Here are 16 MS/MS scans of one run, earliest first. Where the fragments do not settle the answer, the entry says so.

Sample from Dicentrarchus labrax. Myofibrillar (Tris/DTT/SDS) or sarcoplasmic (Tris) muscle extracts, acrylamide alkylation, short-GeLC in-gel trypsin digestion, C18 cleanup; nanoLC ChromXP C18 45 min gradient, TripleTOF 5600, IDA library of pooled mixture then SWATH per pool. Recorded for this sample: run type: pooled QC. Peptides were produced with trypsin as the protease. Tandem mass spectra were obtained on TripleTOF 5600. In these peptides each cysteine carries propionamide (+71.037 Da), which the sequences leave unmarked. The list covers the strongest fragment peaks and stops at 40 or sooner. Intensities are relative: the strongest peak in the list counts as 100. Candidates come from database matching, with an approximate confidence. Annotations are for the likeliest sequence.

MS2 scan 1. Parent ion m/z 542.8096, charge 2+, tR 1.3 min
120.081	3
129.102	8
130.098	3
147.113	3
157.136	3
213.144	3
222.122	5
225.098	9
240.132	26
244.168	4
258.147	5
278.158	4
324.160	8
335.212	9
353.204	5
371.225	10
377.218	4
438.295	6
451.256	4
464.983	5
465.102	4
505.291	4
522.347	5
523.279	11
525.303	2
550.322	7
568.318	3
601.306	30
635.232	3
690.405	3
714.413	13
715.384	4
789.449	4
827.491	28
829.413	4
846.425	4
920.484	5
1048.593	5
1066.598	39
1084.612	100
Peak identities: y1 at 147.113, y2 at 278.158, y3 at 377.218, y5 at 601.306, y7 at 827.491, b2 at 258.147, b3 at 371.225, y1-18 at 129.102, b2-18 at 240.132, b6-18 at 690.405, b7-18 at 789.449, parent at 1084.612
Assignment: EKLISHVMK
Confidence: 0.80

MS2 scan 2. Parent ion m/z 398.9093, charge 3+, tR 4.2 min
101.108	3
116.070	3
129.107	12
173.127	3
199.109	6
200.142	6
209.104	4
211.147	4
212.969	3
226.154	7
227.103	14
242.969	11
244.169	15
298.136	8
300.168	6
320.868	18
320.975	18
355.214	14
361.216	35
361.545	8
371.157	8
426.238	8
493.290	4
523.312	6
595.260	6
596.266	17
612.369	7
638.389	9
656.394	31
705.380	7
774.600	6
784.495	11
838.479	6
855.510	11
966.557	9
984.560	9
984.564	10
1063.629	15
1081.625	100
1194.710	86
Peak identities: y2 at 244.169, y6 at 656.394, y7 at 784.495, y9 at 984.564, y10 at 1081.625, y10(3+) at 361.216, b2 at 211.147, y2-18 at 226.154, y6-18 at 638.389, y9-18 at 966.557, y10-18 at 1063.629, parent at 1194.710, internal-PEAK at 426.238, imm(K) at 101.108
Assignment: IPEAKPTLTPK
Confidence: 0.80

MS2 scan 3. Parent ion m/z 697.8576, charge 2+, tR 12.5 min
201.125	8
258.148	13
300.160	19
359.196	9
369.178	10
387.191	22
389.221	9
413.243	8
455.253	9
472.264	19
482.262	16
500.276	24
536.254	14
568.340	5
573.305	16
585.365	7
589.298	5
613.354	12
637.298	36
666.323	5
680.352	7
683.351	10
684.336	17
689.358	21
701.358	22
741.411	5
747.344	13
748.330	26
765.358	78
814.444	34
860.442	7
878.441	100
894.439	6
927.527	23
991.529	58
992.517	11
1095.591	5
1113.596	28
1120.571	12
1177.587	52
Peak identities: none made
Assignment: none found

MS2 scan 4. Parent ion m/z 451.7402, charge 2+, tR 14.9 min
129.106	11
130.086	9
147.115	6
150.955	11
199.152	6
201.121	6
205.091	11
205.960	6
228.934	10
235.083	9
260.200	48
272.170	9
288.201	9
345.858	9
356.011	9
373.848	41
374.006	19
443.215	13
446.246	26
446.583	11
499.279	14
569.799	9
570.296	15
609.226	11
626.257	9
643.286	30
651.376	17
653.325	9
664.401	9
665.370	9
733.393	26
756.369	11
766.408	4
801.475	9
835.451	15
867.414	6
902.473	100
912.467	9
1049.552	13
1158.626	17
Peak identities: none made
Assignment: unassigned

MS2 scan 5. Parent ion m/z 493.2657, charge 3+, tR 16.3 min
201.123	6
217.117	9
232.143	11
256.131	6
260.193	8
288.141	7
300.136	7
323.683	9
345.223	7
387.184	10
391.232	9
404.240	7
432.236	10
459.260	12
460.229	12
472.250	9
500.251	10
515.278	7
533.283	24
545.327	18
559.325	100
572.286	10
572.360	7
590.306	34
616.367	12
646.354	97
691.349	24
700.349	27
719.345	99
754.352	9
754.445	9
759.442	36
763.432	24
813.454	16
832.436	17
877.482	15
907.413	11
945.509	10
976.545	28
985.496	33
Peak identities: y6 at 590.306, y7 at 719.345, y8 at 832.436, y9 at 945.509, b7 at 646.354, b8 at 759.442, y2-17 at 201.123, y10-17 at 985.496
Assignment: ASFLGGLIEVEGSAK
Confidence: 0.50

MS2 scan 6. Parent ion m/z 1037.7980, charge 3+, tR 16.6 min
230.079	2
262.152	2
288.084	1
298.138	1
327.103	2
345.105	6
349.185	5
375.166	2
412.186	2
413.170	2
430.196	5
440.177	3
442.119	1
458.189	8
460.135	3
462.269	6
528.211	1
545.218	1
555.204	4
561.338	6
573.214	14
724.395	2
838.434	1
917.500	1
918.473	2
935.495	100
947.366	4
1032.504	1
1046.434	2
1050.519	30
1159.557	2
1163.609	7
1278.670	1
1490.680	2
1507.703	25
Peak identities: none made
Assignment: unassigned

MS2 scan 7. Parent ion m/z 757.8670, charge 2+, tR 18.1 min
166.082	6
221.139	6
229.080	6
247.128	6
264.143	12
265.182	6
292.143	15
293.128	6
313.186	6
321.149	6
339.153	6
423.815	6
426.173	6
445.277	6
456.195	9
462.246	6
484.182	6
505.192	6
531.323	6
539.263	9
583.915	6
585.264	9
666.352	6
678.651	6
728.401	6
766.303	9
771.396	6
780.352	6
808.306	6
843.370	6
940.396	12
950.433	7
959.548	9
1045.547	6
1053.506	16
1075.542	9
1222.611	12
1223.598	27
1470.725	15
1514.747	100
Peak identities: none made
Assignment: not identified

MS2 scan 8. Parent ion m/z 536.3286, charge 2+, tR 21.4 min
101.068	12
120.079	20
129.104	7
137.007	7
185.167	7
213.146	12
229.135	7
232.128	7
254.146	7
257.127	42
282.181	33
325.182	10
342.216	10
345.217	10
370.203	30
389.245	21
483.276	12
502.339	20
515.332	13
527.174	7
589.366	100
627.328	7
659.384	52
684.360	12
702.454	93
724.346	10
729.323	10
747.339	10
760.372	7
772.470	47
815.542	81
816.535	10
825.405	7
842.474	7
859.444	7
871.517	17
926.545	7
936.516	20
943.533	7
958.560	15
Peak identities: y3 at 389.245, y4 at 502.339, y5 at 589.366, y6 at 702.454, y7 at 815.542, b3 at 257.127, b4 at 370.203, a4 at 342.216
Assignment: AGQIISLITR
Confidence: 0.90
Molecular formula: C47H86N14O14
Monoisotopic mass: 1070.6448 Da
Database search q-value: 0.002
Protein's organism: Dicentrarchus labrax

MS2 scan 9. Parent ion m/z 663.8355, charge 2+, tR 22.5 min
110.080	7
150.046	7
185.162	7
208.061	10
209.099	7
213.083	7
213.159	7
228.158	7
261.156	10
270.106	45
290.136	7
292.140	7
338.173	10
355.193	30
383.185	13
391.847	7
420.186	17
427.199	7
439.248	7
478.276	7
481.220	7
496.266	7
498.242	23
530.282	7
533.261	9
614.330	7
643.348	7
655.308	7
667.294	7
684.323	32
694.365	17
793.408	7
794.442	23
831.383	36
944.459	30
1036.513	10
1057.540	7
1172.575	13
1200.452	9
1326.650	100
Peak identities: none made
Assignment: unidentified

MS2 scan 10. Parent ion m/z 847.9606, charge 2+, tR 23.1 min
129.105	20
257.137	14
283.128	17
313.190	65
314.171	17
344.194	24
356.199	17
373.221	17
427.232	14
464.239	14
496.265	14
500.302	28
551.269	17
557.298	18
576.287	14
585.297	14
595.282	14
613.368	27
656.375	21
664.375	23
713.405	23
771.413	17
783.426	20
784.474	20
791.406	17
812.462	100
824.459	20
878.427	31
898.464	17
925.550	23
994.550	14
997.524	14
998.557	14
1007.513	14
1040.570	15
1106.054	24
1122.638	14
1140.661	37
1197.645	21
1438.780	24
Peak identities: none made
Assignment: none found

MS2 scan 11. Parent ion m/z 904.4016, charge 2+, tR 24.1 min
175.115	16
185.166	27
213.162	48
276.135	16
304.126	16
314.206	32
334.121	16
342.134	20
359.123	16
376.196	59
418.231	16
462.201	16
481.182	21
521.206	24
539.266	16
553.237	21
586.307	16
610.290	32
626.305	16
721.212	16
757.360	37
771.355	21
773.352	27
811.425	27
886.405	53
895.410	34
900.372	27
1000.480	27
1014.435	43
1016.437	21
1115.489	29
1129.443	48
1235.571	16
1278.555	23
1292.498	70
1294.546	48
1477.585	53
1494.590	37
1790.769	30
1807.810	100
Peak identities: none made
Assignment: unknown

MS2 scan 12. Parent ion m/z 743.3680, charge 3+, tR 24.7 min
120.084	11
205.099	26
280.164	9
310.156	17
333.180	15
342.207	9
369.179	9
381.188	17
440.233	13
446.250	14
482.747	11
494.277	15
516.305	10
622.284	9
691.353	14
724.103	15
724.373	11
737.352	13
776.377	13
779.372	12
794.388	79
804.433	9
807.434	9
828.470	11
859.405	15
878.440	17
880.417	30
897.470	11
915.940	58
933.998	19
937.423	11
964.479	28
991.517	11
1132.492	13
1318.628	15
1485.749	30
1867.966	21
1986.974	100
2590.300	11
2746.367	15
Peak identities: none made
Assignment: unknown

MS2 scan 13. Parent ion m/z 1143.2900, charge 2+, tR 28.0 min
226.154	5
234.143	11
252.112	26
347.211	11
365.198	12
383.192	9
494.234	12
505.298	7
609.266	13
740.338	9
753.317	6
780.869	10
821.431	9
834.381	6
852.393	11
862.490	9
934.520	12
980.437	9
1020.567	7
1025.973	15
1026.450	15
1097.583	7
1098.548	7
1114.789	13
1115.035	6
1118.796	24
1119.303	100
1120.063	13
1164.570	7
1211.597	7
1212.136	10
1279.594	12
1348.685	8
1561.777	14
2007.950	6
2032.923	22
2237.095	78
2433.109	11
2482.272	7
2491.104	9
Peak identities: none made
Assignment: no peptide assigned

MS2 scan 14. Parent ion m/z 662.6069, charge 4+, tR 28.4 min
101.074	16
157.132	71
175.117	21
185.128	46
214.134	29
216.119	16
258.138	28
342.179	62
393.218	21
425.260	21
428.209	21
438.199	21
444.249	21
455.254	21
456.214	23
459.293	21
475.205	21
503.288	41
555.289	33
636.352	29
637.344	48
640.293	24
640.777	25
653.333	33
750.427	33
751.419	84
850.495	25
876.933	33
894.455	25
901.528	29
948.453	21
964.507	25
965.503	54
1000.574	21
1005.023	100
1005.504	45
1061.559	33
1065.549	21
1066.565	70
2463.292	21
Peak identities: none made
Assignment: unassigned

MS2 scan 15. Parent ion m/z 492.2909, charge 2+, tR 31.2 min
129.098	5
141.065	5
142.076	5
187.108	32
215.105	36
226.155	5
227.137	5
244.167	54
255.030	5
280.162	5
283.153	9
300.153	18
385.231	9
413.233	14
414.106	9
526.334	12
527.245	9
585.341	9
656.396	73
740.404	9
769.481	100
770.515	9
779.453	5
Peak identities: y2 at 244.167, y6 at 656.396, y7 at 769.481, b2 at 215.105, y2-18 at 226.155, y2-17 at 227.137, a2 at 187.108, internal-LAD at 300.153
Assignment: DVLADLIPK
Confidence: 0.70

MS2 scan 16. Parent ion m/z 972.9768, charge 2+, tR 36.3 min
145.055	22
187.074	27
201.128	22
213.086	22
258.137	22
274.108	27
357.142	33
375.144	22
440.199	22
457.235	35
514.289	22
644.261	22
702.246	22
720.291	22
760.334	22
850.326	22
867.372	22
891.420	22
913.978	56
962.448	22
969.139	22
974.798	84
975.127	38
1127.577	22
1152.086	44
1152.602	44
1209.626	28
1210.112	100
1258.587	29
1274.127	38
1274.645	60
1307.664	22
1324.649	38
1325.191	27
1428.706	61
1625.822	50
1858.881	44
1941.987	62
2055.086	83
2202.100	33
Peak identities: none made
Assignment: no confident match